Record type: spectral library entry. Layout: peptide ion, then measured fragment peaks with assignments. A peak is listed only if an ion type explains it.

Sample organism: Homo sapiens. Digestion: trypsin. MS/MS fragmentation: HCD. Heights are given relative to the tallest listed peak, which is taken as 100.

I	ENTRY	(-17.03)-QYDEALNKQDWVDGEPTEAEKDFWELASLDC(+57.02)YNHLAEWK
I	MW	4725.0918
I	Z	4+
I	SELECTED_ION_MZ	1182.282
"ProductMz","abundance %","annotation"
"102.055","18","Imm-E"
"110.071","16","Imm-H"
"120.081","16","Imm-F"
"129.102","28","y_1-H2O"
"130.086","21","y_1-NH3"
"147.112","33","y_1"
"159.091","100","Imm-W"
"245.076","31","internal DE"
"316.114","33","internal DEA"
"333.191","96","y_2"
"390.127","22","b_3"
"462.233","23","y_3"
"519.172","50","b_4"
"533.270","35","y_4"
"590.207","86","b_5"
"610.777","24","y_9^2"
"646.357","19","y_5"
"687.798","19","b_11^2"
"703.291","30","b_6"
"768.352","24","y_12^2"
"783.413","24","y_6"
"897.454","19","y_7"
"1046.806","18","y_26^3"
"1060.521","21","y_8"
"1073.487","37","b_9"
"1178.013","20","precursor-NH3^4"
"1178.263","49","precursor-NH3^4 iso1"
"1178.519","53","precursor-NH3^4 iso2"
"1188.515","65","b_10"
"1220.541","31","y_9"
"1304.592","17","y_21-NH3^2"
"1335.576","56","y_10"
"1346.596","19","b_23^2"
"1374.591","25","b_11"
"1448.672","20","y_11"
"1473.663","16","b_12"
"1474.677","17","b_12 iso1"
"1476.662","71","y_24^2"
"1535.689","35","y_12"
"1588.691","27","b_13"
"1589.701","30","y_13-NH3"
"1606.743","21","y_13"
"1774.752","35","b_15"
$$$$
Estimated probability: 0.99